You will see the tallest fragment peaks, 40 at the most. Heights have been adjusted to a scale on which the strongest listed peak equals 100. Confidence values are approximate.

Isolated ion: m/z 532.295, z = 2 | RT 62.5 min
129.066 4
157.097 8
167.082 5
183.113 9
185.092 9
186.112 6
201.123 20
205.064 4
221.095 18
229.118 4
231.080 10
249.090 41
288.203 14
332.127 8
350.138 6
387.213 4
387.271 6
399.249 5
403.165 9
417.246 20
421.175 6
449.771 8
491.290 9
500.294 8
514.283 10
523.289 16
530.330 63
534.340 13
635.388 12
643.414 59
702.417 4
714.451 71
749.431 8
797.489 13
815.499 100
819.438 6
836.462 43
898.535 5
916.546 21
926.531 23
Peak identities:
185.092 b2-64
221.095 a2
231.080 b2-18
249.090 b2
288.203 y2
332.127 b3-18
350.138 b3
399.249 y7-18^2+
403.165 b4-18
417.246 y3
421.175 b4
449.771 y8-18^2+
500.294 p-64^2+
523.289 p-18^2+
530.330 y4
643.414 y5
714.451 y6
797.489 y7-18
815.499 y7
898.535 y8-18
916.546 y8
Rank 1: M(+15.99)TTAILERL
Posterior probability: 99%
Calculated monoisotopic mass: 1062.5743 Da; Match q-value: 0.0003; Organism: Homo sapiens

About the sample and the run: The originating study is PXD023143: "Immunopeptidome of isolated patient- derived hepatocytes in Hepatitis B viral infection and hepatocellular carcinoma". The sample was obtained from Homo sapiens. Conditions of this sample: extract: HLA-I bound peptides (immunoprecipitation). Protease treatment was omitted before the peptides were measured. Instrument used: Orbitrap Fusion Lumos. Fragmentation used: HCD.